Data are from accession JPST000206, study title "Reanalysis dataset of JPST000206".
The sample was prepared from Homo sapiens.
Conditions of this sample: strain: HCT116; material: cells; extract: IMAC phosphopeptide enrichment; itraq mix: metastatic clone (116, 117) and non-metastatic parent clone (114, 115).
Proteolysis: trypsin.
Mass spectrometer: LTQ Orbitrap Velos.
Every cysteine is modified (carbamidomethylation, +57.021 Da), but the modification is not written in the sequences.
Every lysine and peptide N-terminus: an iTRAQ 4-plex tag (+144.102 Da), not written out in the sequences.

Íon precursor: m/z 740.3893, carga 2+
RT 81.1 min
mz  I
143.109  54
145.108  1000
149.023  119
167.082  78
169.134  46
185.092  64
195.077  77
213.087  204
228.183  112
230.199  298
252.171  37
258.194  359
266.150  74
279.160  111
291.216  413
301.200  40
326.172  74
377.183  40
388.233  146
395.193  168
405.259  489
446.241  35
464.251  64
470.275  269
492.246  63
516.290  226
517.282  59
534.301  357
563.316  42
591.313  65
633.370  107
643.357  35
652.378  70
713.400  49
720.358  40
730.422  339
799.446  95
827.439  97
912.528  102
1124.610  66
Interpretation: LPDLS(ph)PVENK - very high, 99%
Modifications: phosphorylation on S5
Molecular formula: C57[13C]6H107N14[15N]2O22P
Precursor mass error: +1.0 ppm
Intensity explained: 76%
Cleavages seen: 7 of 9
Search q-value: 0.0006
Order not shown by the fragments: P2-D3, L4-S5
Peak assignments: 291.216 (y1) | 405.259 (y2) | 534.301 (y3) | 633.370 (y4) | 730.422 (y5) | 258.194 (b1) | 470.275 (b3) | 388.233 (y2-NH3) | 516.290 (y3-H2O) | 713.400 (y5-NH3) | 799.446 (y6-H3PO4) | 912.528 (y7-H3PO4) | 1124.610 (y9-H3PO4) | 652.378 (b5-H3PO4) | 230.199 (a1) | 185.092 (PD-CO internal) | 213.087 (PD internal) | 326.172 (PDL internal) | 145.108 (cleaved tag)